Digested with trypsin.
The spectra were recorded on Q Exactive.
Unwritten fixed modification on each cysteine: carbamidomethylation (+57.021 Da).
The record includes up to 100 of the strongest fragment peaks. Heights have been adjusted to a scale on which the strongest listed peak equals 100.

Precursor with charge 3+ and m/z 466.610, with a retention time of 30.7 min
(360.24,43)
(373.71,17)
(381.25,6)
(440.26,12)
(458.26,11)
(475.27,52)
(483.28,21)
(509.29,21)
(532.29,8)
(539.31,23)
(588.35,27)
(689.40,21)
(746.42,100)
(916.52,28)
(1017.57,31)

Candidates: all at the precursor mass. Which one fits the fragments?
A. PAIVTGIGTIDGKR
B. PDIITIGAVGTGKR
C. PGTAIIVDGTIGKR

A. The counts of b and y ions that match are 11 for A, 1 for B and 4 for C.

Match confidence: 0.99
What each peak is: [(360.24, "y3"), (373.71, "y7^2+"), (381.25, "b4"), (475.27, "y4"), (509.29, "y10^2+"), (539.31, "b6"), (588.35, "y5"), (689.40, "y6"), (746.42, "y7"), (916.52, "y9"), (1017.57, "y10")]